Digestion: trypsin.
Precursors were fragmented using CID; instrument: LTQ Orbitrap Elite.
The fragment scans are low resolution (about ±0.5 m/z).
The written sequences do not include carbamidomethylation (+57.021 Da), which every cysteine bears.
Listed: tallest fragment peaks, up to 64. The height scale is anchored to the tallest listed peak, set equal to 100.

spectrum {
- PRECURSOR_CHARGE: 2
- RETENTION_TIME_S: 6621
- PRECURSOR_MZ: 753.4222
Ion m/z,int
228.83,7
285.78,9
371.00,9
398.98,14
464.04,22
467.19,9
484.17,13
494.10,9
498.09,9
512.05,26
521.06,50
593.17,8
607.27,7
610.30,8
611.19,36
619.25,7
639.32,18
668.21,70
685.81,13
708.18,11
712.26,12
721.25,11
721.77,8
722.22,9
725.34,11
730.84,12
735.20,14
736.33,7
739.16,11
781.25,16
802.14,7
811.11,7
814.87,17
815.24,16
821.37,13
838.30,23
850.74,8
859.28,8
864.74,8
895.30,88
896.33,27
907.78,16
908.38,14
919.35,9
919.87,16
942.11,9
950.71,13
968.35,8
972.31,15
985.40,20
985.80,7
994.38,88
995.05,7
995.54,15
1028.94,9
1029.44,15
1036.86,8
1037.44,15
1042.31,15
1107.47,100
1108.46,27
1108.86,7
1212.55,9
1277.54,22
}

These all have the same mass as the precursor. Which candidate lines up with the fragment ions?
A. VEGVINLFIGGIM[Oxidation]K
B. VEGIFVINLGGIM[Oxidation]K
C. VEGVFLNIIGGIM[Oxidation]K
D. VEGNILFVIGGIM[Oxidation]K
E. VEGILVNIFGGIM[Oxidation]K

Choice E, VEGILVNIFGGIM[Oxidation]K.

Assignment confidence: very high, 99%
Fragment matches: {"y4": 464.04, "y5 +G": 521.06, "y6 +F": 668.21, "y7 +I": 781.25, "y8 +N": 895.30, "y9 +V": 994.38, "y10 +L": 1107.47, "y12 +GI": 1277.54, "y12^2": 639.32, "b2 +VE": 228.83, "b4 +GI": 398.98, "b5 +L": 512.05, "b6 +V": 611.19, "b7 +N": 725.34, "b8 +I": 838.30, "b9 +F": 985.40, "b10 +G": 1042.31, "b12 +GI": 1212.55, "b5-18": 494.10, "b6-18": 593.17, "b7-17": 708.18, "b8-17": 821.37, "b9-17": 968.35, "a4": 371.00, "a5": 484.17, "y8 M+1": 896.33, "y10 M+1": 1108.46}